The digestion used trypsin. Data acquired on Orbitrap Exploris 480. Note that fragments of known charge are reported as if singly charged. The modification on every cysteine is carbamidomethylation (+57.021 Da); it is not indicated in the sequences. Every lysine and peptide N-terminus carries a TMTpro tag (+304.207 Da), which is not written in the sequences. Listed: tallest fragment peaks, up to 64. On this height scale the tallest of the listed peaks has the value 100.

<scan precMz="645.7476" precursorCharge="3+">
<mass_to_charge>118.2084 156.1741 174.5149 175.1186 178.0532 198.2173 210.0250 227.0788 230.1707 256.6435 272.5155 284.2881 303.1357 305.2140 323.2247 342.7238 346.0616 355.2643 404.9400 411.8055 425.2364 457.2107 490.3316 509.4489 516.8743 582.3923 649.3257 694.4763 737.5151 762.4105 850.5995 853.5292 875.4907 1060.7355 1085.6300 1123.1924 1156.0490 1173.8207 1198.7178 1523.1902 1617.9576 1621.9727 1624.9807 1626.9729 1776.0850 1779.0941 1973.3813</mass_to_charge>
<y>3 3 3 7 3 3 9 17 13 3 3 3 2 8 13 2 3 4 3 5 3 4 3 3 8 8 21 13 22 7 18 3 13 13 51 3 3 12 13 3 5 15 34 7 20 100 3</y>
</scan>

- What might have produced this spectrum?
  1) KIPLLIGGATTSR: 0.99

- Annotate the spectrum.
  y1 at 175.1186; y7 at 649.3257; y8 at 762.4105; y9 at 875.4907; y11 at 1085.6300; y12 at 1198.7178; b1 at 737.5151; b2 at 850.5995; b4 at 1060.7355; b5 at 1173.8207; whole tag at 305.2140

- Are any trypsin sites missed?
  1 missed: after K1.

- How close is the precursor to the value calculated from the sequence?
  The calculated value is m/z 645.7464, and the resulting error is +1.9 ppm.